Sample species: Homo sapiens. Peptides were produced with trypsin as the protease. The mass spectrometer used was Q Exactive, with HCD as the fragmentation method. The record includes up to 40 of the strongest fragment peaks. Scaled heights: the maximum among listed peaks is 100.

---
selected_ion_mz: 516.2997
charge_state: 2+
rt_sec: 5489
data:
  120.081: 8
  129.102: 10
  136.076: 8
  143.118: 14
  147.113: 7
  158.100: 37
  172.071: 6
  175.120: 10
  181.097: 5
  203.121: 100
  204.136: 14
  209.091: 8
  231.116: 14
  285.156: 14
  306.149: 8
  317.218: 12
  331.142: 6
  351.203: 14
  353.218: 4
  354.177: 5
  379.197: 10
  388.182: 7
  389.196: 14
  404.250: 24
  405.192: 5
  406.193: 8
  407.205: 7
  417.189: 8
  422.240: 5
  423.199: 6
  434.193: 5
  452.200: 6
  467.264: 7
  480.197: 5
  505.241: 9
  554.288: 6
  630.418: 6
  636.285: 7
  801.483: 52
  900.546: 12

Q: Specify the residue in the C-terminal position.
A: Lysine, i.e. K.

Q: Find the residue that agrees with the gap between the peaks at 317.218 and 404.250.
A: The peaks are 87.032 apart, matching serine (S) with residue mass 87.032.

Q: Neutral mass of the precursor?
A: 1030.585 Da = 2 × (m/z − 1.00728).

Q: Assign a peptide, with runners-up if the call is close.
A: MVGNLLSLGK, 99%

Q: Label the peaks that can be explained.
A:
ion	m/z
y1-H2O	129.102
y1	147.113
int(GN)	172.071
a2	203.121
y2	204.136
b2	231.116
int(GNL)	285.156
y3	317.218
y4	404.250
y6	630.418
y8	801.483
y9	900.546

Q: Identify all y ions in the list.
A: y1, y2, y3, y4, y6, y8 and y9.

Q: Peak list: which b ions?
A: b2.

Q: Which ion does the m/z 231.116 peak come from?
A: The identity of the m/z 231.116 peak is b2: the first 2 residues (MV), charge 1+.